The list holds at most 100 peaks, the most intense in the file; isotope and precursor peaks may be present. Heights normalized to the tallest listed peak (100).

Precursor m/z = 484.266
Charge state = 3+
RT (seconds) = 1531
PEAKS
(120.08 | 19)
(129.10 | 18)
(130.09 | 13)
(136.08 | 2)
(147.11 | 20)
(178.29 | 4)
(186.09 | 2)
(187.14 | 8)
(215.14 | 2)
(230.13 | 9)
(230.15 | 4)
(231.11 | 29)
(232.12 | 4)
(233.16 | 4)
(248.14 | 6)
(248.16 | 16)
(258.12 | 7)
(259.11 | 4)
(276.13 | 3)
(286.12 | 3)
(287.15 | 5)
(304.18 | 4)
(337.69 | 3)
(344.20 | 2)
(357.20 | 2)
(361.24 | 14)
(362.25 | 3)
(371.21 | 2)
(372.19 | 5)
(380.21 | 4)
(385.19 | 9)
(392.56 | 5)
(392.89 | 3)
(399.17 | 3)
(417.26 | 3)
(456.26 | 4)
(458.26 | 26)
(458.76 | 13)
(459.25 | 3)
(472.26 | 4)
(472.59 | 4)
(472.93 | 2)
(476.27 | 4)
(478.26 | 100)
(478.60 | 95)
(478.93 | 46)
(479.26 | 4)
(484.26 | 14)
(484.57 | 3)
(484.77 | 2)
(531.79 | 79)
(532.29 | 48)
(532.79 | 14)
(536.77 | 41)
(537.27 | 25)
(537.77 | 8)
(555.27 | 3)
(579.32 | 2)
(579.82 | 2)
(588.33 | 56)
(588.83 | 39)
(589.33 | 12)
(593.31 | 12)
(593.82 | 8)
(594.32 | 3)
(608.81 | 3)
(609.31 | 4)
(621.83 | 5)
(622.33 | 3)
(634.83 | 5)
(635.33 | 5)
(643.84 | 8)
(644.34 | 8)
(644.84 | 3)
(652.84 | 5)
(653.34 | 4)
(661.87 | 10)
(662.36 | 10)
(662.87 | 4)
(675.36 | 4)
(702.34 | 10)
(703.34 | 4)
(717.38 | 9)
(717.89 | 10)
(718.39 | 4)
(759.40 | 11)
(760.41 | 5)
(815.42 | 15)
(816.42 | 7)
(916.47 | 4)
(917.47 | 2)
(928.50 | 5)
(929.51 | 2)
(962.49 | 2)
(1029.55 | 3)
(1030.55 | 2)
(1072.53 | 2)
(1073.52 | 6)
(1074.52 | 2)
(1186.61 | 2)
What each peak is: 147.11 -> y1, 248.16 -> y2, 361.24 -> y3, 476.27 -> y4, 759.40 -> y6, 380.21 -> y6++, 458.26 -> y7++, 531.79 -> y8++, 588.33 -> y9++, 392.56 -> y9+++, 661.87 -> y10++, 276.13 -> b2, 652.84 -> b10++, 129.10 -> y1-H2O, 130.09 -> y1-NH3, 230.15 -> y2-H2O, 230.13 -> y4-NH3++, 644.34 -> y5-H2O, 579.32 -> y9-H2O++, 579.82 -> y9-NH3++, 258.12 -> b2-H2O, 259.11 -> b2-NH3, 371.21 -> b3-H2O, 372.19 -> b3-NH3, 675.36 -> b5-NH3, 337.69 -> b5-H2O++, 1072.53 -> b8-H2O, 1073.52 -> b8-NH3, 536.77 -> b8-H2O++, 1186.61 -> b9-NH3, 593.31 -> b9-H2O++, 643.84 -> b10-H2O++, 248.14 -> a2, 478.26 -> parent-H2O+++, 187.14 -> IT-CO internal, 215.14 -> IT internal, 304.18 -> FR internal, 399.17 -> PWD internal, 417.26 -> LFR internal, 555.27 -> RPWD internal, 120.08 -> immonium F, 362.25 -> y3 13C, 392.89 -> y9+++ 13C, 458.76 -> y7++ 13C, 459.25 -> y7++ 13C2, 478.60 -> parent-H2O+++ 13C, 478.93 -> parent-H2O+++ 13C2, 479.26 -> parent-H2O+++ 13C3, 532.29 -> y8++ 13C, 532.79 -> y8++ 13C2, 537.27 -> b8-H2O++ 13C, 537.77 -> b8-H2O++ 13C2, 588.83 -> y9++ 13C, 589.33 -> y9++ 13C2, 593.82 -> b9-H2O++ 13C, 594.32 -> b9-H2O++ 13C2, 653.34 -> b10++ 13C, 662.36 -> y10++ 13C, 662.87 -> y10++ 13C2, 760.41 -> y6 13C, 1074.52 -> b8-NH3 13C
Peptide call: QFLFRPWDITK 99%
Formula: C71H103N17O16
Theoretical neutral mass: 1449.7769 Da
Matched intensity: 81%
Neutral mass: 1449.776 Da
Residues whose order the peaks leave open: P6-W7

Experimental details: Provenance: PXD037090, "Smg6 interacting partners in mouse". Material from Mus musculus was analysed. Conditions of this sample: material: chromatoid body from testis; genotype: Smg6 germ-cell conditional knockout (Ngn3-Cre); extract: DDX4 immunoprecipitation (chromatoid body isolation). The protein sample was treated with trypsin for digestion. Spectra were acquired by HCD fragmentation; the instrument was LTQ Orbitrap Elite.